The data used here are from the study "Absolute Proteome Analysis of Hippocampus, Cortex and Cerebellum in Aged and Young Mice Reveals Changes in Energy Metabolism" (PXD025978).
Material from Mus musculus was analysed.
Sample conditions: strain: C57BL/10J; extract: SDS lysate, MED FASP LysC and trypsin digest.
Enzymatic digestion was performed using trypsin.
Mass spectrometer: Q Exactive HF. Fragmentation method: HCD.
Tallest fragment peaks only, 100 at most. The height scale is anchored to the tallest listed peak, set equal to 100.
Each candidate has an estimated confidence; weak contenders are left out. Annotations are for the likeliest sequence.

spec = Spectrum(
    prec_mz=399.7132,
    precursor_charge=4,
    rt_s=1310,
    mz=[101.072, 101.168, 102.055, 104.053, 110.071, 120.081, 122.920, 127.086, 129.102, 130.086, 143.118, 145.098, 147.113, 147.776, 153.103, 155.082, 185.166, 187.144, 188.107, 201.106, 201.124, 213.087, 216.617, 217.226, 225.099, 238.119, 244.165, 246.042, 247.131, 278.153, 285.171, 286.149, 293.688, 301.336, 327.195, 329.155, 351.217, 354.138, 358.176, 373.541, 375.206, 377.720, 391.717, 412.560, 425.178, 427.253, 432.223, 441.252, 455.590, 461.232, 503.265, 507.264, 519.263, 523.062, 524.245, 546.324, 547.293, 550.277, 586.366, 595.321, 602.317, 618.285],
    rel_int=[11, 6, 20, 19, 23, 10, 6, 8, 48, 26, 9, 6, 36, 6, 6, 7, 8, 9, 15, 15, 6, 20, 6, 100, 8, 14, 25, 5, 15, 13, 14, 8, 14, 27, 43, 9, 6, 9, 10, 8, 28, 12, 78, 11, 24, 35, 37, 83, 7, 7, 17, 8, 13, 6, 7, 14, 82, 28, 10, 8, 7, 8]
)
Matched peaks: 441.252 b7(2+), 547.293 b9(2+), 391.717 b6(2+), 129.102 y1-H2O, 327.195 b5(2+), 432.223 y4, 147.113 y1, 375.206 y3, 130.086 y1-NH3, 102.055 imm(E), 213.087 PD internal, 104.053 imm(M), 503.265 y5, 188.107 y3(2+), 278.153 y2, 358.176 y7(2+), 618.285 y6, 127.086 GP-CO internal, 602.317 b11-H2O(2+), 155.082 GP internal, 147.776 b3(3+), 216.617 y4(2+)
Best hit: RKRPDEVPDAGPMK
Probability: 0.99
Modified residues: none; Molecular formula: C67H114N22O21S; Precursor mass error: -0.8 ppm; Share of listed intensity explained: 52%; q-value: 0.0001; From protein: Isoform 3 of Neuroplastin (Nptn, P97300-3); Residues: 246-259; Protein's organism: Mus musculus